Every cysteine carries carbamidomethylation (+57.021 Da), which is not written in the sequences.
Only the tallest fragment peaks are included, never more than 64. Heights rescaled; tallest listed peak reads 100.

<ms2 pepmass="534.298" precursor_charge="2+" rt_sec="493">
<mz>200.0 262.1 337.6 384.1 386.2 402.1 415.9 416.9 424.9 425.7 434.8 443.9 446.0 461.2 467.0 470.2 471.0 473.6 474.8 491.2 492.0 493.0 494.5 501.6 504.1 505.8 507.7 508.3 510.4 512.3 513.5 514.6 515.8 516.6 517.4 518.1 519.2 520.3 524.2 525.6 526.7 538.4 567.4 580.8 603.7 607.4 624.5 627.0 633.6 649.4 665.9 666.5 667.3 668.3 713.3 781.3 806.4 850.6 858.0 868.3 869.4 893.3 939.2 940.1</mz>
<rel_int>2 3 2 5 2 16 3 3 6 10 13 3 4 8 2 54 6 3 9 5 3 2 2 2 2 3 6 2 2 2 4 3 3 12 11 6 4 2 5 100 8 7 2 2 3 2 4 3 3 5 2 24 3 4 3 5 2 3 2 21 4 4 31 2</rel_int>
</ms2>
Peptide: KASDKIYSR 0.99
Molecular formula: C46H78N14O15; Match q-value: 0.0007; Neutral mass: 1066.581 Da; Order not fixed by the main ion series: K5-Y7
What each peak is:
- 200.0: b2
- 262.1: y2
- 384.1: b4-H2O
- 402.1: b4
- 425.7: y7-H2O++
- 434.8: y7++
- 470.2: y8++
- 512.3: b5-H2O
- 525.6: parent-H2O++
- 649.4: y5-NH3
- 666.5: y5
- 667.3: y5 isotope
- 781.3: y6
- 806.4: b7
- 868.3: y7
- 869.4: y7 isotope
- 893.3: b8
- 939.2: y8
- 940.1: y8 isotope

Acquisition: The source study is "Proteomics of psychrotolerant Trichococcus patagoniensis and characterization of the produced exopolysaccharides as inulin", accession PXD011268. The biological source of the sample is Trichococcus patagoniensis. Experimental condition: strain: DSM 18806T; material: cells; treatment: growth at 0 °C; extract: French press lysate, in-gel tryptic digest; fraction: gel slice d. The enzyme used for digestion was trypsin. These are CID spectra acquired on LTQ Orbitrap. The fragment scans are low resolution (about ±0.5 m/z).